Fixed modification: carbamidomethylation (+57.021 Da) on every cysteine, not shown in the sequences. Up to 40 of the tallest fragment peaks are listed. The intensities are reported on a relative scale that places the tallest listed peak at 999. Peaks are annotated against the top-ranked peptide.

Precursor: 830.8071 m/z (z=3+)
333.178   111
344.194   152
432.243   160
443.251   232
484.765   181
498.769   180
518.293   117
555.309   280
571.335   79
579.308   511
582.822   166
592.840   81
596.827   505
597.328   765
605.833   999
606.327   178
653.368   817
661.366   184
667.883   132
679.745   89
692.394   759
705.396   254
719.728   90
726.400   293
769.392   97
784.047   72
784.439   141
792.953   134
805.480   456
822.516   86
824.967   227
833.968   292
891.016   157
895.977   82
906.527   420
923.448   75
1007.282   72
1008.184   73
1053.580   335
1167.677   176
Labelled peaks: 333.178 = y(3) +GEK, 432.243 = y(4) +V, 579.308 = y(5) +F, 692.394 = y(6) +L, 805.480 = y(7) +L, 906.527 = y(8) +T, 1053.580 = y(9) +F, 606.327 = b(6), 705.396 = b(7) +V, 498.769 = b(9) 2+ +YQ, 555.309 = b(10) 2+ +L, 605.833 = b(11) 2+ +T, 518.293 = y(9)-H2O 2+, 344.194 = b(7)-H2O 2+, 596.827 = b(11)-H2O 2+, 597.328 = b(11)-NH3 2+, 653.368 = b(12)-H2O 2+, 833.968 = b(15)-H2O 2+, 891.016 = b(16)-NH3 2+
Best hit: NILGHAVYQLTLIFTLLFVGEK isolated at M+1
Match confidence: 0.90
Modified residues: none; Monoisotopic mass: 2488.4094 Da; Share of listed intensity explained: 73%; Backbone bonds with an ion: 12 of 21; Protein match: Plasma membrane calcium-transporting ATPase 2 (Atp2b2, P11506); Location: 954-975; Organism: Rattus norvegicus; Measured neutral mass: 2489.399 Da (M+1 peak)

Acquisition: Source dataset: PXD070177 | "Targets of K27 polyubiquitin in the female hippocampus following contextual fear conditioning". Species of origin: Rattus norvegicus. Conditions of this sample: strain: Sprague-Dawley; material: dorsal hippocampus CA1; extract: K27 polyubiquitin immunoprecipitation; sex: female. The proteins had been digested by trypsin. Mass spectrometer used: Bruker Daltonics timsTOF series.